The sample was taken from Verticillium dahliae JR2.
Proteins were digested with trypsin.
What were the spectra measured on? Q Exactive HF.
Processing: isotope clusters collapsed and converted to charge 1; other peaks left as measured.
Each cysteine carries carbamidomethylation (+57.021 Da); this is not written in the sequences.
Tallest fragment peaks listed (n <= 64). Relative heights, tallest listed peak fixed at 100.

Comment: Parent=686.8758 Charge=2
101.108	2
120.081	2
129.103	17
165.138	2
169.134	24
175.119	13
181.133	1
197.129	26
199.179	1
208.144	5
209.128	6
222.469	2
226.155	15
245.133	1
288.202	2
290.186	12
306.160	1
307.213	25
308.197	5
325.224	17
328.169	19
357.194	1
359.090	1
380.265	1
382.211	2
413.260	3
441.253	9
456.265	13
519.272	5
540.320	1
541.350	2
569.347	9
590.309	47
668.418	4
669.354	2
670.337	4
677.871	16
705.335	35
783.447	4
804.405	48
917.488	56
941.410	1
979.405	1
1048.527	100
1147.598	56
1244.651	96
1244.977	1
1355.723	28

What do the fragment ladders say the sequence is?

The precursor appears at m/z 686.8758 with charge 2+; its neutral mass is 1371.737 Da.

y ions: C-terminus first, starting mass water plus a proton (19.018):
y1 175.119: +156.101 = R
y2 288.202: +113.083 = L/I
y4 519.272: +231.070 = perhaps A + C(+57.02) (order unknown)
y5 590.309: +71.037 = A
y6 705.335: +115.026 = D
y7 804.405: +99.070 = V
y8 917.488: +113.083 = L/I
y9 1048.527: +131.039 = M
y10 1147.598: +99.071 = V
y11 1244.651: +97.053 = P
Taking the last y ion from MH+ leaves 128.09 = K

b ladder, starting at 1.007 for a proton, read from the N-terminus:
b2 226.155: +225.148 = perhaps K + P (order unknown)
b3 325.224: +99.069 = V
b4 456.265: +131.041 = M
b5 569.347: +113.082 = L/I
b6 668.418: +99.071 = V
b7 783.447: +115.029 = D

Sequence with mass gaps: KPVMLVDA<gap 231.070>LR. Each L may be isoleucine.

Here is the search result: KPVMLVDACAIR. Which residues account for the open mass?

231.070: C[Carbamidomethyl]A, 231.068 by calculation
Total: 1371.737 Da calculated, 1371.737 Da from the precursor.

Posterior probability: 99%
Peak assignments: y_1 +R 175.119, y_2 +I 288.202, y_4 +CA 519.272, y_5 +A 590.309, y_6 +D 705.335, y_7 +V 804.405, y_8 +L 917.488, y_9 +M 1048.527, y_10 +V 1147.598, y_11 +P 1244.651, b_2 +KP 226.155, b_3 +V 325.224, b_4 +M 456.265, b_5 +L 569.347, b_6 +V 668.418, b_7 +D 783.447, b_2-H2O 208.144, b_2-NH3 209.128, b_3-H2O 307.213, b_3-NH3 308.197, a_1 101.108, a_5 541.350, prec-H2O++ 677.871, int. PV-CO 169.134, int. PV 197.129, int. ML 245.133, int. PVM 328.169, int. PVML 441.253, int. PVMLV 540.320